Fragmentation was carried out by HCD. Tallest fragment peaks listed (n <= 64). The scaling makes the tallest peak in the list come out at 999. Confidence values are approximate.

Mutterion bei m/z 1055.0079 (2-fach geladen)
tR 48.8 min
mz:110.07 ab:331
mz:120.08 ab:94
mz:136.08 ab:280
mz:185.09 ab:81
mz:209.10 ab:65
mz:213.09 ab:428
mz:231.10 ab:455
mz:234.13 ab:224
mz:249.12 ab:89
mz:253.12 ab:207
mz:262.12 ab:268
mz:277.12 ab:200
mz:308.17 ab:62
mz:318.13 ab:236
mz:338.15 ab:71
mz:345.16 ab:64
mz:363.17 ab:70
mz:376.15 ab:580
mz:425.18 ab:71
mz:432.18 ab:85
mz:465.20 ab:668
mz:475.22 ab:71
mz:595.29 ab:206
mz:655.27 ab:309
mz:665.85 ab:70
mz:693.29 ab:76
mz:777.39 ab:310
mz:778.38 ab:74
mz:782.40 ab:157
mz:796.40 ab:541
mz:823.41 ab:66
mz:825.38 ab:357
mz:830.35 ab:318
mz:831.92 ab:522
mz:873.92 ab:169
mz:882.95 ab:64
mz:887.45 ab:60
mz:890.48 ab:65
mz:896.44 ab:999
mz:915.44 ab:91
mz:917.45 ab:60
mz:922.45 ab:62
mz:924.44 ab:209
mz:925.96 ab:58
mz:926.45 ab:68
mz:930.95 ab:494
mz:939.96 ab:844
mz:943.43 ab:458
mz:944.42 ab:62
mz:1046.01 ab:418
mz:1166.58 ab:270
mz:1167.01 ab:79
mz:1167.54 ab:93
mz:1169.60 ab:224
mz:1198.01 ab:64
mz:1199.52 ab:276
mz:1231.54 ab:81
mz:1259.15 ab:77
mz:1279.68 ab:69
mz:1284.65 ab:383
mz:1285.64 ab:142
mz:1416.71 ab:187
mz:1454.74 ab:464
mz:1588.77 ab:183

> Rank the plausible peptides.
NFTSAGDHIIIDGLHAESPD - 99%

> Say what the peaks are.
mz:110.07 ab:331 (immonium H)
mz:120.08 ab:94 (immonium F)
mz:136.08 ab:280 (unassigned)
mz:185.09 ab:81 (SP internal)
mz:209.10 ab:65 (HA internal)
mz:213.09 ab:428 (y2-H2O)
mz:231.10 ab:455 (y2)
mz:234.13 ab:224 (a2)
mz:249.12 ab:89 (FT internal)
mz:253.12 ab:207 (unassigned)
mz:262.12 ab:268 (b2)
mz:277.12 ab:200 (unassigned)
mz:308.17 ab:62 (GLH internal)
mz:318.13 ab:236 (y3)
mz:338.15 ab:71 (HAE internal)
mz:345.16 ab:64 (b3-H2O)
mz:363.17 ab:70 (b3)
mz:376.15 ab:580 (unassigned)
mz:425.18 ab:71 (HAES internal)
mz:432.18 ab:85 (unassigned)
mz:465.20 ab:668 (unassigned)
mz:475.22 ab:71 (unassigned)
mz:595.29 ab:206 (unassigned)
mz:655.27 ab:309 (y6)
mz:665.85 ab:70 (unassigned)
mz:693.29 ab:76 (b7)
mz:777.39 ab:310 (unassigned)
mz:778.38 ab:74 (unassigned)
mz:782.40 ab:157 (unassigned)
mz:796.40 ab:541 (b15²⁺)
mz:823.41 ab:66 (b16-NH3²⁺)
mz:825.38 ab:357 (y8)
mz:830.35 ab:318 (b8)
mz:831.92 ab:522 (b16²⁺)
mz:873.92 ab:169 (y17²⁺)
mz:882.95 ab:64 (unassigned)
mz:887.45 ab:60 (unassigned)
mz:890.48 ab:65 (unassigned)
mz:896.44 ab:999 (b17²⁺)
mz:915.44 ab:91 (y18-H2O²⁺)
mz:917.45 ab:60 (unassigned)
mz:922.45 ab:62 (unassigned)
mz:924.44 ab:209 (y18²⁺)
mz:925.96 ab:58 (unassigned)
mz:926.45 ab:68 (unassigned)
mz:930.95 ab:494 (b18-H2O²⁺)
mz:939.96 ab:844 (b18²⁺)
mz:943.43 ab:458 (b9)
mz:944.42 ab:62 (unassigned)
mz:1046.01 ab:418 (p-H2O²⁺)
mz:1166.58 ab:270 (y11)
mz:1167.01 ab:79 (unassigned)
mz:1167.54 ab:93 (unassigned)
mz:1169.60 ab:224 (b11)
mz:1198.01 ab:64 (unassigned)
mz:1199.52 ab:276 (unassigned)
mz:1231.54 ab:81 (unassigned)
mz:1259.15 ab:77 (unassigned)
mz:1279.68 ab:69 (unassigned)
mz:1284.65 ab:383 (unassigned)
mz:1285.64 ab:142 (unassigned)
mz:1416.71 ab:187 (y13)
mz:1454.74 ab:464 (b14)
mz:1588.77 ab:183 (y15)

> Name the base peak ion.
That peak, m/z 896.44, is b17²⁺: the first 17 residues (NFTSAGDHIIIDGLHAE), charge 2+.

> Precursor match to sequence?
From the calculated m/z, 1054.9978, an error of +9.6 ppm follows.

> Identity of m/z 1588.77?
Peak at m/z 1588.77, assigned y15: the last 15 residues (GDHIIIDGLHAESPD), charge 1+.